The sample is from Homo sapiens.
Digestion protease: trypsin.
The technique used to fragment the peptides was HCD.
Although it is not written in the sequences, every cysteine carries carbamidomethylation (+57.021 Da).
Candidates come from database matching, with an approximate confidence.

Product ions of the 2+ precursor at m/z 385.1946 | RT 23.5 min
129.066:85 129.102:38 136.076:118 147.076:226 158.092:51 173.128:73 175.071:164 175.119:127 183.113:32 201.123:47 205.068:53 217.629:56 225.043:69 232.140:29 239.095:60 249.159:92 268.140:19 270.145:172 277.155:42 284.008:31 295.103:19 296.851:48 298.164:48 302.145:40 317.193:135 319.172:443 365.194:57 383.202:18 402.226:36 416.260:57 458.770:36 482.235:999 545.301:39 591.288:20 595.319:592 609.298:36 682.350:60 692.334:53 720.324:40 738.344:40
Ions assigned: 175.119 (y1 +R) | 232.140 (y2 +G) | 319.172 (y3 +S) | 482.235 (y4 +Y) | 595.319 (y5 +L) | 298.164 (y5²⁺) | 682.350 (y6 +S) | 175.071 (b2 +SS) | 158.092 (y1-NH3) | 302.145 (y3-NH3) | 270.145 (b3-H2O) | 147.076 (a2) | 173.128 (int(SL-CO)) | 183.113 (int(SL-H2O)) | 201.123 (int(SL)) | 249.159 (int(LY-CO)) | 277.155 (int(LY)) | 136.076 (imm Y)
Likeliest peptide: SSLYSGR
Estimated confidence: 99%
Mods: none
Error: -2.6 ppm
Explained intensity: 76%
Protein: Transient receptor potential cation channel subfamily M member 8 (TRPM8, Q7Z2W7)
Position in protein: 823-829
Species: Homo sapiens